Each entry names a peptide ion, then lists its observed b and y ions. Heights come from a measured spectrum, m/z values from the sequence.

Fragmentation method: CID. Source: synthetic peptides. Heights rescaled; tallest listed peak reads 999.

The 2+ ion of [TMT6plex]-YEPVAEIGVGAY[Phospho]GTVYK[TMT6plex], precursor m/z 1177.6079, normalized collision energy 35
376.276; 240 y1+
393.234; 170 b1+
522.276; 779 b2+
539.339; 370 y2+
584.286; 10 y8++
619.329; 120 b3+
638.407; 110 y3+
662.331; 20 y10++
718.397; 450 b4+
739.455; 30 y4+
783.394; 10 y12++
789.434; 390 b5+
796.477; 220 y5+
818.913; 30 y13++
868.447; 50 y14++
916.974; 70 y15++
918.477; 999 b6+
981.495; 20 y16++
1031.561; 929 b7+
1039.506; 200 y6+
1088.583; 719 b8+
1110.543; 300 y7+
1167.565; 410 y8+
1187.651; 400 b9+
1244.672; 180 b10+
1266.633; 210 y9+
1315.710; 170 b11+
1323.655; 879 y10+
1436.739; 470 y11+
1558.739; 90 b12+
1565.781; 70 y12+
1615.761; 10 b13+
1636.818; 310 y13+
1716.808; 40 b14+
1735.887; 110 y14+
1815.877; 110 b15+
1832.940; 559 y15+
1961.982; 50 y16+
1978.940; 140 b16+

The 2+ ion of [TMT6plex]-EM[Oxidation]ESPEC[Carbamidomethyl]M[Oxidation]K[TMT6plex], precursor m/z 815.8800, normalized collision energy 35
359.213; 333 b1+
376.276; 166 y1+
635.291; 833 b3+
683.342; 500 y3+
722.323; 666 b4+
909.437; 833 y5+
948.418; 500 b6+
996.469; 999 y6+
1125.512; 166 y7+
1272.547; 333 y8+

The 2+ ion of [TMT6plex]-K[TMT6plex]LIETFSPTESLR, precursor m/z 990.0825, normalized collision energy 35
375.235; 270 y3+
504.278; 40 y4+
587.428; 719 b1+
595.881; 80 b6++
605.325; 30 y5+
639.397; 200 b7++
687.924; 20 b8++
700.512; 549 b2+
702.378; 370 y6+
738.447; 60 b9++
789.410; 360 y7+
802.969; 170 b10++
813.596; 440 b3+
846.485; 200 b11++
903.027; 250 b12++
936.479; 430 y8+
942.639; 909 b4+
1037.526; 999 y9+
1043.687; 240 b5+
1166.569; 579 y10+
1190.755; 270 b6+
1277.787; 490 b7+
1279.653; 569 y11+
1374.840; 60 b8+
1392.737; 899 y12+
1475.887; 70 b9+
1604.930; 549 b10+
1691.962; 70 b11+
1805.046; 250 b12+

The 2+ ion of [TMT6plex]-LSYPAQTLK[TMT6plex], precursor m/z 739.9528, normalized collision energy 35
343.254; 160 b1+
376.276; 160 y1+
430.286; 260 b2+
443.782; 10 y6++
489.360; 90 y2+
525.313; 10 y7++
590.407; 140 y3+
593.350; 430 b3+
690.402; 30 b4+
718.466; 110 y4+
761.440; 50 b5+
789.503; 60 y5+
886.556; 999 y6+
889.498; 90 b6+
990.546; 80 b7+
1049.619; 190 y7+
1103.630; 100 b8+
1136.651; 390 y8+

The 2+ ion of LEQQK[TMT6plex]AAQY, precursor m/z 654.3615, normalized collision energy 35
243.134; 20 b2+
310.140; 160 y2+
371.193; 60 b3+
381.177; 60 y3+
428.758; 20 b5++
452.214; 90 y4+
464.277; 40 b6++
499.251; 50 b4+
499.795; 270 b7++
533.298; 180 y7++
563.825; 999 b8++
597.819; 20 y8++
809.472; 100 y5+
856.509; 270 b5+
927.546; 220 b6+
937.530; 60 y6+
998.583; 519 b7+
1065.589; 10 y7+

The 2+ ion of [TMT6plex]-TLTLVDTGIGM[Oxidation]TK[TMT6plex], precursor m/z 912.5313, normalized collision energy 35
376.276; 166 y1+
444.302; 83 b2+
477.323; 83 y2+
545.350; 166 b3+
640.360; 83 y10++
658.434; 333 b4+
681.380; 166 y4+
757.502; 500 b5+
851.486; 250 y6+
872.529; 999 b6+
952.534; 583 y7+
973.577; 166 b7+
1030.598; 166 b8+
1067.560; 416 y8+
1143.682; 250 b9+
1166.629; 250 y9+
1200.704; 83 b10+
1279.713; 83 y10+
1380.761; 166 y11+

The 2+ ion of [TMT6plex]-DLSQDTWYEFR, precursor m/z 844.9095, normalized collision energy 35
322.187; 274 y2+
345.197; 230 b1+
451.230; 33 y3+
458.281; 110 b2+
572.757; 22 y8++
616.273; 11 y9++
788.399; 44 b5+
889.446; 154 b6+
901.420; 999 y6+
1016.447; 88 y7+
1075.526; 165 b7+
1144.506; 77 y8+
1231.538; 176 y9+
1238.589; 121 b8+
1344.622; 198 y10+
1367.632; 395 b9+
1514.700; 77 b10+

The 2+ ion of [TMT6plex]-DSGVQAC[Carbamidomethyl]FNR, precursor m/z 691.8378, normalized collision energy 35
289.162; 30 y2+
345.197; 619 b1+
432.229; 140 b2+
436.230; 70 y3+
489.251; 350 b3+
588.319; 579 b4+
596.261; 150 y4+
667.298; 290 y5+
716.378; 759 b5+
787.415; 490 b6+
795.357; 230 y6+
894.425; 100 y7+
947.445; 340 b7+
951.447; 270 y8+
1038.479; 999 y9+
1094.514; 150 b8+
1208.557; 310 b9+

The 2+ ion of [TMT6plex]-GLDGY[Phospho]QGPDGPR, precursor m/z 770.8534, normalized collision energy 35
272.172; 20 y2+
287.192; 30 b1+
329.193; 759 y3+
400.276; 50 b2+
515.303; 759 b3+
541.273; 50 y5+
572.324; 20 b4+
598.294; 60 y6+
726.353; 20 y7+
815.354; 40 b5+
943.412; 90 b6+
1000.434; 100 b7+
1026.404; 559 y9+
1097.487; 20 b8+
1141.431; 50 y10+
1212.514; 999 b9+
1254.515; 20 y11+
1269.535; 40 b10+